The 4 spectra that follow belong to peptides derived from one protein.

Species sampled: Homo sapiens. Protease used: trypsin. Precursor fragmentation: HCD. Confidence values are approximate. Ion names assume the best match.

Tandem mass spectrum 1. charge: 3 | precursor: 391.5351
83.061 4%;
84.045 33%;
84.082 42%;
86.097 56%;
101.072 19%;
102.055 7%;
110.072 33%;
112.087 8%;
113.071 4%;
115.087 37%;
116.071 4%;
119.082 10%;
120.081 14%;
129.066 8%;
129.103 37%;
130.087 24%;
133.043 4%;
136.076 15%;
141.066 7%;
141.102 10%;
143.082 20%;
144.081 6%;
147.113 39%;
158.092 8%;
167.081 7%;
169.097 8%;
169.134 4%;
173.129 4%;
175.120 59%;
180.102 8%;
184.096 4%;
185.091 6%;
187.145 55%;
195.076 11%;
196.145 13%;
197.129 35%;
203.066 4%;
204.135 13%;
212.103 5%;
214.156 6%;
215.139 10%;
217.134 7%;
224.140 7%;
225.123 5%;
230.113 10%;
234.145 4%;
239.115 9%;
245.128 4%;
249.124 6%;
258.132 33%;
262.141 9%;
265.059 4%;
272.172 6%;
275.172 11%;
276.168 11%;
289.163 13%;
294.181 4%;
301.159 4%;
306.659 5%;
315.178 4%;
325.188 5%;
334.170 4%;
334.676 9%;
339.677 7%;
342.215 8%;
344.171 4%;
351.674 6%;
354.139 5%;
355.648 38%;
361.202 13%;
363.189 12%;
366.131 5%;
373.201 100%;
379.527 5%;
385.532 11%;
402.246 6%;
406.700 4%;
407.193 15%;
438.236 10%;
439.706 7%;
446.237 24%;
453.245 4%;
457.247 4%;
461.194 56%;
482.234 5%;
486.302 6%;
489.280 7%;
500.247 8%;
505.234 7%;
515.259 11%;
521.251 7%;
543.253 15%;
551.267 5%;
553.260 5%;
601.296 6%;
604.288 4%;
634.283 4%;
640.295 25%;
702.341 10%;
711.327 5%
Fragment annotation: 147.11 [y1 +K], 262.14 [y2 +D], 363.19 [y3 +T], 500.25 [y4 +H], 601.30 [y5 +T], 702.34 [y6 +T], 351.67 [y6++], 129.10 [y1-H2O], 130.09 [y1-NH3], 482.23 [y4-H2O], 406.70 [y7-H2O++], 407.19 [y7-NH3++], 224.14 [b2-H2O], 225.12 [b2-NH3], 325.19 [b3-H2O], 453.25 [b4-H2O], 505.23 [b9-NH3++], 101.07 [a1], 214.16 [a2], 385.53 [prec-H2O+++], 354.14 [internal-HTD], 84.05 [imm(Q-NH3)], 84.08 [imm(K-NH3)], 86.10 [imm(L/I)], 110.07 [imm(H)]
Putative peptide: QLTQTTHTDK
Est. probability: 0.99

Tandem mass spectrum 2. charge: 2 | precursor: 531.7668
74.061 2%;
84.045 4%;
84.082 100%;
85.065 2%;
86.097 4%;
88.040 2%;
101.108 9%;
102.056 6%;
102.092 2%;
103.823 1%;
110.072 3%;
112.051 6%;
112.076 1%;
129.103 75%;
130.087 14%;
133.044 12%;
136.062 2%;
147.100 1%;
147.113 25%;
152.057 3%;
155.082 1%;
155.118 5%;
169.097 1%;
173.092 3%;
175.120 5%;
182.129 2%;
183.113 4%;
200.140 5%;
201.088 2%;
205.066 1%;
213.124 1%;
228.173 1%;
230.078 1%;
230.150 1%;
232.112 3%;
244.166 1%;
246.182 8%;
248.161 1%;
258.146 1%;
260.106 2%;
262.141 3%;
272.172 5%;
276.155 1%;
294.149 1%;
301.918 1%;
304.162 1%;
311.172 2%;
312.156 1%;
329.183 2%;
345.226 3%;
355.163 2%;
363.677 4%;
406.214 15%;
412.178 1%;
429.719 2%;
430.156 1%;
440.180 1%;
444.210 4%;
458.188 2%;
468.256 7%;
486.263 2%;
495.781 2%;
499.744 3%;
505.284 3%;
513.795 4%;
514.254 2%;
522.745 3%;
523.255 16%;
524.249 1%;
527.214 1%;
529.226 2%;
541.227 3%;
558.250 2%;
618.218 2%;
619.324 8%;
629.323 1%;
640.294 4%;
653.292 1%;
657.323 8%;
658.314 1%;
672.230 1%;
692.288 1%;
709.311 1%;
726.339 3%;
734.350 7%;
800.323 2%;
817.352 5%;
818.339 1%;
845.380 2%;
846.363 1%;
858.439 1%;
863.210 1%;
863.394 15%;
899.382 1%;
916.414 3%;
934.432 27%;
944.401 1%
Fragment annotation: 147.11 [y1 +K], 246.18 [y2 +V], 406.21 [y3 +C(cam)], 505.28 [y4 +V], 619.32 [y5 +N], 734.35 [y6 +D], 863.39 [y7 +E], 934.43 [y8 +A], 200.14 [b2 +KA], 329.18 [b3 +E], 444.21 [b4 +D], 558.25 [b5 +N], 657.32 [b6 +V], 817.35 [b7 +C(cam)], 916.41 [b8 +V], 129.10 [y1-H2O], 130.09 [y1-NH3], 228.17 [y2-H2O], 845.38 [y7-H2O], 846.36 [y7-NH3], 182.13 [b2-H2O], 183.11 [b2-NH3], 311.17 [b3-H2O], 312.16 [b3-NH3], 541.23 [b5-NH3], 640.29 [b6-NH3], 800.32 [b7-NH3], 101.11 [a1], 629.32 [a6], 523.26 [prec-NH3++], 430.16 [internal-AEDN], 458.19 [internal-EDNV], 84.05 [imm(E-H2O)], 84.08 [imm(K-NH3)], 88.04 [imm(D)], 102.06 [imm(E)], 133.04 [imm(C(cam))]
Putative peptide: KAEDNVC(cam)VK
Est. probability: 0.99

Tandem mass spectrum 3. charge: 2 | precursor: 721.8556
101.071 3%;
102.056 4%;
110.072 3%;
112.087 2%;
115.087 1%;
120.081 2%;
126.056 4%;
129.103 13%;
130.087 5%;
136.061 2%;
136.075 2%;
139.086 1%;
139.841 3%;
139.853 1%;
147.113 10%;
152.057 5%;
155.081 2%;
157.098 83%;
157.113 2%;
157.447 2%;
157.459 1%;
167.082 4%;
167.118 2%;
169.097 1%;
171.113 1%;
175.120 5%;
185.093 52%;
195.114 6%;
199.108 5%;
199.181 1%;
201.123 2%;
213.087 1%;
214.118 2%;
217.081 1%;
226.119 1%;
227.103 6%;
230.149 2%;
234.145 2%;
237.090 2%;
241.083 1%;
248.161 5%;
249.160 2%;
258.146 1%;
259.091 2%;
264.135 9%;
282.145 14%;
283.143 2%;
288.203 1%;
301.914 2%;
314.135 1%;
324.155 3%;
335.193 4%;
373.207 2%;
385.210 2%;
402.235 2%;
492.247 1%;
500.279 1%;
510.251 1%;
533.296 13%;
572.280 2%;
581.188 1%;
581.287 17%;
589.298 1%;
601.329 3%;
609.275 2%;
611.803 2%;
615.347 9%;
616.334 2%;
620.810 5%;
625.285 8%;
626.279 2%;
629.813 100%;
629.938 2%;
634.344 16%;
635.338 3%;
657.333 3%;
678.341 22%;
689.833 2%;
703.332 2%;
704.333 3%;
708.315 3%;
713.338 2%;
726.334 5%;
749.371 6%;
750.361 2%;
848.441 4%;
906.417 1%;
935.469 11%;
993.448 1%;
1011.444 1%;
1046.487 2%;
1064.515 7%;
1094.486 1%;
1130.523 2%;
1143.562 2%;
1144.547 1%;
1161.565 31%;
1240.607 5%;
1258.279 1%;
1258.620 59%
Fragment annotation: 147.11 [y1 +K], 248.16 [y2 +T], 335.19 [y3 +S], 533.30 [y5 +PT], 634.34 [y6 +T], 749.37 [y7 +D], 848.44 [y8 +V], 935.47 [y9 +S], 1064.52 [y10 +E], 1161.57 [y11 +P], 581.29 [y11++], 1258.62 [y12 +P], 629.81 [y12++], 678.34 [y13++ +P], 185.09 [b2 +SP], 282.15 [b3 +P], 129.10 [y1-H2O], 130.09 [y1-NH3], 230.15 [y2-H2O], 616.33 [y6-H2O], 1143.56 [y11-H2O], 1144.55 [y11-NH3], 572.28 [y11-H2O++], 1240.61 [y12-H2O], 620.81 [y12-H2O++], 167.08 [b2-H2O], 264.14 [b3-H2O], 157.10 [a2], 713.34 [prec-NH3++], 167.12 [internal-PP-CO], 171.11 [internal-TP-CO], 195.11 [internal-PP], 199.11 [internal-TP], 217.08 [internal-ES], 227.10 [internal-PE], 314.14 [internal-PES], 324.16 [internal-PPE], 625.29 [internal-PPESVD], 102.06 [imm(E)]
Putative peptide: SPPPESVDTPTSTK
Est. probability: 0.99

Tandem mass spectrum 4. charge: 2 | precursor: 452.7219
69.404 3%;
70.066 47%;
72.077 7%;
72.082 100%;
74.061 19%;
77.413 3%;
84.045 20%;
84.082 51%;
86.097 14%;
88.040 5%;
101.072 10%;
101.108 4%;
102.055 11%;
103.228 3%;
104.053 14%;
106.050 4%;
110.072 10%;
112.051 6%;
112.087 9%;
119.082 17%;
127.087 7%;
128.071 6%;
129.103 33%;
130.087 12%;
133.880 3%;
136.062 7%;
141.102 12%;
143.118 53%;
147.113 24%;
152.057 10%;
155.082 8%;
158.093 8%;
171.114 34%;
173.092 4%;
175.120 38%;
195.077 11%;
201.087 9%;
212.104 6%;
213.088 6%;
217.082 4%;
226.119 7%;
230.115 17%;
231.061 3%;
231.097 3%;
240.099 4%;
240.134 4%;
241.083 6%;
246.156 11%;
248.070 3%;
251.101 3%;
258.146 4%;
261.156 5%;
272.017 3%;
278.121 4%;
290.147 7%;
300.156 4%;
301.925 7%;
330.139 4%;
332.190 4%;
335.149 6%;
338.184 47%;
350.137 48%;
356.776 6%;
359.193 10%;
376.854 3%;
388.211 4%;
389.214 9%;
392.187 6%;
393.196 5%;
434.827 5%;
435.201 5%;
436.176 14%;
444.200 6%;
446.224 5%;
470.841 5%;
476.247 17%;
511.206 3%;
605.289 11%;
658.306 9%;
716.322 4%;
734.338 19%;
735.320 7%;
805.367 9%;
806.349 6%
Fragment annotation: 147.11 [y1 +K], 332.19 [y3 +GQ], 389.21 [y4 +G], 476.25 [y5 +S], 605.29 [y6 +E], 734.34 [y7 +E], 805.37 [y8 +A], 171.11 [b2 +VA], 300.16 [b3 +E], 129.10 [y1-H2O], 130.09 [y1-NH3], 258.15 [y2-NH3], 230.12 [y5-NH3++], 716.32 [y7-H2O], 143.12 [a2], 330.14 [internal-SGGQ], 72.08 [imm(V)], 84.05 [imm(E-H2O)], 84.08 [imm(K-NH3)], 101.07 [imm(Q)], 101.11 [imm(K)], 102.06 [imm(E)]
Putative peptide: VAEESGGQK
Est. probability: 0.99

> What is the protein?
Proliferation marker protein Ki-67 (MKI67, P46013).